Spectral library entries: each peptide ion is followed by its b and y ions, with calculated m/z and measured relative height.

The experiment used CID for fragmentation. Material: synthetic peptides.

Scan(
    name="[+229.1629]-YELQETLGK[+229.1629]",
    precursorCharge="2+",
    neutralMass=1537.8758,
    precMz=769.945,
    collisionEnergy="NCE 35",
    ions={647.429: (999, "y4"), 522.276: (929, "b2"), 433.297: (759, "y2"), 635.360: (579, "b3"), 892.461: (579, "b5"), 1017.614: (529, "y7"), 376.276: (490, "y1"), 1106.593: (420, "b7"), 546.381: (380, "y3"), 904.530: (370, "y6"), 1146.657: (370, "y8"), 393.234: (340, "b1"), 1163.615: (320, "b8"), 993.509: (310, "b6"), 763.419: (250, "b4"), 776.472: (210, "y5"), 452.769: (10, "y6++")}
)

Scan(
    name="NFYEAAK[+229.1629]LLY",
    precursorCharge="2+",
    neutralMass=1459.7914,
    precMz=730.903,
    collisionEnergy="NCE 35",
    ions={640.366: (999, "b9++"), 583.824: (609, "b8++"), 527.282: (170, "b7++"), 1053.557: (60, "b7"), 1166.641: (50, "b8"), 518.816: (30, "y7++"), 765.507: (30, "y4"), 836.544: (30, "y5"), 295.165: (20, "y2"), 408.249: (20, "y3"), 425.182: (20, "b3"), 600.347: (20, "y8++"), 625.262: (20, "b5"), 696.299: (20, "b6"), 907.581: (20, "y6"), 1036.624: (20, "y7"), 554.225: (10, "b4"), 1199.687: (10, "y8")}
)

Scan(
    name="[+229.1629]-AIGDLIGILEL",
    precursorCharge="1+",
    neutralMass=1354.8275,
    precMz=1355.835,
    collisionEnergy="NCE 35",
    ions={1224.740: (999, "b10"), 982.613: (889, "b8"), 1095.698: (599, "b9"), 586.340: (549, "b4"), 812.508: (539, "b6"), 869.529: (509, "b7"), 699.424: (320, "b5"), 414.291: (40, "b2"), 1055.635: (30, "y10"), 471.313: (20, "b3"), 942.551: (10, "y9")}
)

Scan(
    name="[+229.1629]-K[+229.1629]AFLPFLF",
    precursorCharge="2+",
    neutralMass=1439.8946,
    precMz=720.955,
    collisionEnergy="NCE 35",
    ions={638.415: (999, "b7++"), 581.873: (839, "b6++"), 918.618: (440, "b4"), 459.812: (280, "b4++"), 523.292: (130, "y4"), 508.339: (100, "b5++"), 805.534: (90, "b3"), 1162.739: (40, "b6"), 587.428: (30, "b1"), 636.376: (30, "y5"), 279.170: (20, "y2"), 658.465: (20, "b2")}
)

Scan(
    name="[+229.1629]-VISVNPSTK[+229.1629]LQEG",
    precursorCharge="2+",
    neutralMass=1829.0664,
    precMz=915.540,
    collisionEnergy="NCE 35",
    ions={878.024: (999, "b12++"), 1088.615: (971, "y8"), 742.466: (777, "b5"), 813.503: (749, "b11++"), 1202.658: (624, "y9"), 692.932: (486, "b9++"), 749.474: (430, "b10++"), 529.355: (389, "b3"), 1388.758: (375, "y11"), 442.323: (333, "b2"), 628.423: (333, "b4"), 329.239: (305, "b1"), 1501.842: (291, "y12"), 1301.726: (166, "y10"), 803.482: (139, "y5"), 991.562: (97, "y7"), 839.519: (55, "b6"), 694.883: (42, "y11++"), 904.530: (42, "y6"), 1027.599: (42, "b8"), 446.225: (28, "y4"), 544.811: (28, "y8++"), 601.833: (28, "y9++"), 926.551: (28, "b7"), 751.425: (14, "y12++"), 1384.856: (14, "b9"), 1497.940: (14, "b10")}
)

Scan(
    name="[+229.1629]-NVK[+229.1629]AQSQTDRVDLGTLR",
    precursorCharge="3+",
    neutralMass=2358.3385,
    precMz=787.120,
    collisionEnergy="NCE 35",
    ions={901.002: (999, "b12++"), 559.356: (709, "y5"), 1093.121: (250, "b16++"), 465.280: (170, "y8++"), 1430.800: (130, "b9"), 715.904: (70, "b9++"), 773.452: (70, "y7"), 1036.579: (50, "b15++"), 500.321: (40, "b5++"), 843.489: (40, "b11++"), 871.577: (40, "b4"), 959.039: (40, "y15++"), 1008.574: (40, "y16++"), 674.383: (30, "y6"), 793.954: (30, "b10++"), 800.539: (30, "b3"), 929.553: (30, "y8"), 986.055: (30, "b14++"), 999.635: (30, "b5"), 344.213: (20, "b1"), 443.282: (20, "b2"), 543.837: (20, "b6++"), 607.867: (20, "b7++"), 680.863: (20, "y12++"), 957.544: (20, "b13++"), 1086.667: (20, "b6"), 400.773: (10, "b3++"), 436.292: (10, "b4++"), 446.272: (10, "y4"), 658.390: (10, "b8++"), 1214.726: (10, "b7"), 1273.686: (10, "y11")}
)

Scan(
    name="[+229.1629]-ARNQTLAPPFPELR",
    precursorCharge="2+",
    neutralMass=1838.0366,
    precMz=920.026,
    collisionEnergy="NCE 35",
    ions={855.472: (999, "y7"), 1551.848: (697, "b12"), 984.579: (520, "b7"), 1664.932: (281, "b13"), 832.970: (270, "b13++"), 1325.753: (260, "b10"), 288.203: (219, "y2"), 776.428: (198, "b12++"), 1382.743: (156, "y12"), 514.298: (125, "y4"), 634.854: (104, "y11++"), 1268.700: (104, "y11"), 663.380: (94, "b10++"), 1039.594: (83, "y9"), 457.308: (73, "b2"), 769.926: (73, "y13++"), 926.509: (73, "y8"), 301.207: (62, "b1"), 571.351: (62, "b3"), 699.410: (62, "b4"), 800.458: (62, "b5"), 1140.641: (62, "y10"), 661.367: (42, "y5"), 492.793: (31, "b7++"), 570.824: (31, "y10++"), 758.420: (31, "y6"), 913.542: (31, "b6"), 1081.632: (31, "b8"), 1178.684: (31, "b9"), 1422.806: (31, "b11"), 711.906: (21, "b11++")}
)

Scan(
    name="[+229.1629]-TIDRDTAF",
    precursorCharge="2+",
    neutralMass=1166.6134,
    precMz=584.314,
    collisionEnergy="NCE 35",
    ions={559.329: (999, "b3"), 415.732: (969, "b5++"), 609.299: (779, "y5"), 501.775: (450, "b7++"), 444.302: (320, "b2"), 466.256: (250, "b6++"), 837.410: (210, "y7"), 358.219: (170, "b4++"), 331.218: (120, "b1"), 724.326: (100, "y6"), 237.123: (60, "y2"), 338.171: (50, "y3"), 419.209: (50, "y7++"), 1002.542: (40, "b7"), 166.086: (30, "y1"), 453.198: (30, "y4"), 931.505: (20, "b6"), 362.667: (10, "y6++"), 830.457: (10, "b5")}
)

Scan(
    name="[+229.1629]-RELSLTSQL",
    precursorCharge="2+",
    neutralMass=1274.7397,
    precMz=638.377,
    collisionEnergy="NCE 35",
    ions={572.830: (999, "b8++"), 508.801: (190, "b7++"), 465.285: (90, "b6++"), 828.514: (80, "b5"), 929.562: (70, "b6"), 515.314: (60, "b2"), 1016.594: (60, "b7"), 386.271: (40, "b1"), 414.761: (40, "b5++"), 448.240: (40, "y4"), 628.398: (40, "b3"), 761.440: (30, "y7"), 260.160: (20, "y2"), 347.193: (20, "y3"), 358.219: (20, "b4++"), 561.324: (20, "y5"), 715.430: (20, "b4"), 1144.652: (20, "b8")}
)

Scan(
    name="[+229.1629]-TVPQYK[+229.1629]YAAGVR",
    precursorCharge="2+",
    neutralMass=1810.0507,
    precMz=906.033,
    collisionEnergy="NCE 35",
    ions={1381.779: (999, "y10"), 691.393: (619, "y10++"), 740.932: (320, "b9++"), 430.286: (310, "b2"), 331.209: (210, "y3"), 769.443: (150, "b10++"), 818.461: (150, "b5"), 1480.856: (140, "b9"), 402.246: (130, "y4"), 1636.946: (100, "b11"), 705.413: (80, "b8++"), 636.346: (70, "y6"), 1156.668: (70, "y8"), 655.398: (60, "b4"), 669.895: (60, "b7++"), 993.604: (60, "y7"), 473.283: (50, "y5"), 1175.719: (40, "b6"), 1284.726: (30, "y9"), 1338.782: (30, "b7"), 1409.819: (30, "b8"), 578.837: (20, "y8++"), 588.363: (20, "b6++"), 1537.878: (20, "b10")}
)

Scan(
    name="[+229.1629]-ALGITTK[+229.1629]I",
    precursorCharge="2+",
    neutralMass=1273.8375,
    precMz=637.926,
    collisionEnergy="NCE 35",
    ions={572.379: (999, "b7++"), 489.360: (310, "y2"), 414.291: (240, "b2"), 691.455: (240, "y4"), 301.207: (230, "b1"), 861.561: (190, "y6"), 471.313: (170, "b3"), 584.397: (160, "b4"), 590.407: (100, "y3"), 974.645: (90, "y7"), 685.445: (70, "b5"), 804.539: (40, "y5"), 786.492: (20, "b6")}
)

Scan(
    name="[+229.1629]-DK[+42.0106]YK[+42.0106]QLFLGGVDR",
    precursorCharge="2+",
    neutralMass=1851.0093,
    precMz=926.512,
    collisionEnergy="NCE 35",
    ions={1236.683: (999, "b7"), 976.530: (759, "b5"), 1677.905: (729, "b12"), 1089.614: (679, "b6"), 1507.827: (649, "y12"), 1337.721: (579, "y11"), 1349.767: (559, "b8"), 848.472: (539, "b4"), 876.494: (539, "y8"), 1174.658: (539, "y10"), 763.410: (529, "y7"), 515.303: (519, "b2"), 616.341: (370, "y6"), 1004.552: (330, "y9"), 678.366: (310, "b3"), 345.197: (270, "b1"), 545.311: (220, "b6++"), 503.257: (210, "y5"), 1406.788: (70, "b9"), 1562.878: (60, "b11"), 1463.810: (40, "b10"), 446.236: (30, "y4"), 754.417: (30, "y12++"), 675.387: (20, "b8++"), 502.780: (10, "y9++")}
)